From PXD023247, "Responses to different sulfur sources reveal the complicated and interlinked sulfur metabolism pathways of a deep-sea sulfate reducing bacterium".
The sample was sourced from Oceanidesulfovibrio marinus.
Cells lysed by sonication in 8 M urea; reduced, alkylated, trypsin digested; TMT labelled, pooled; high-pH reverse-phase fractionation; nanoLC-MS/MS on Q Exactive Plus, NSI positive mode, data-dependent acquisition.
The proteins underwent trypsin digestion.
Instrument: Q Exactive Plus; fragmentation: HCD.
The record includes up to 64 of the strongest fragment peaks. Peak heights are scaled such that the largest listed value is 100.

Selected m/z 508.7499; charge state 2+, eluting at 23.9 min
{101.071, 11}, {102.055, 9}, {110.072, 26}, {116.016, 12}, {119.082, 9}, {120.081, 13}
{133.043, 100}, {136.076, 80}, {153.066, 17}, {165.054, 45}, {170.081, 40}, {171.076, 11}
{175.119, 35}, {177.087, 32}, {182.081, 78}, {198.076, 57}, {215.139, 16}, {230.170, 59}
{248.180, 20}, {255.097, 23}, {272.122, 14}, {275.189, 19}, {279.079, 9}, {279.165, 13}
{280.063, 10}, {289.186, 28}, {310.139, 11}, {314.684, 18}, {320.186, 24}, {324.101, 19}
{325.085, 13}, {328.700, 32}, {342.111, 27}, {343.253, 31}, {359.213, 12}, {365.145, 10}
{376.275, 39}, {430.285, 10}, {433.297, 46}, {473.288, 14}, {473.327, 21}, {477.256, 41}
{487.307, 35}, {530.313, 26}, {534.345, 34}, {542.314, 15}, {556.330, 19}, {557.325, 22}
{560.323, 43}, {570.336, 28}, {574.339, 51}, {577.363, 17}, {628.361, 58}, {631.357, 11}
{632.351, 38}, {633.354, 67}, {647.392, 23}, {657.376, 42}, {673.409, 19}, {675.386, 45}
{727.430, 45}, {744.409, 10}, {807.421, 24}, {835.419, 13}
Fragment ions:
imm(C(cam)) 133.043
imm(Y) 136.076
y1 182.081
cleaved tag 230.170
y2-H2O 324.101
y2 342.111
b1 343.253
b2 430.285
b3 487.307
b4-H2O 556.330
b4 574.339
a5 647.392
b5-H2O 657.376
b5 675.386
a6 807.421
b6 835.419
Ranking:
1. [TMT6plex]-LSGSTC[Carbamidomethyl]Y | 99%
Mods: a TMT 6/10/11-plex tag on the N-terminus and carbamidomethylation on C6
Elemental formula: C40[13C]4H70N9[15N]O15S
Calculated monoisotopic mass: 1015.4847 Da
Mass error: +0.5 ppm
Explained intensity: 36%
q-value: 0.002
Termini: one end was not made by the enzyme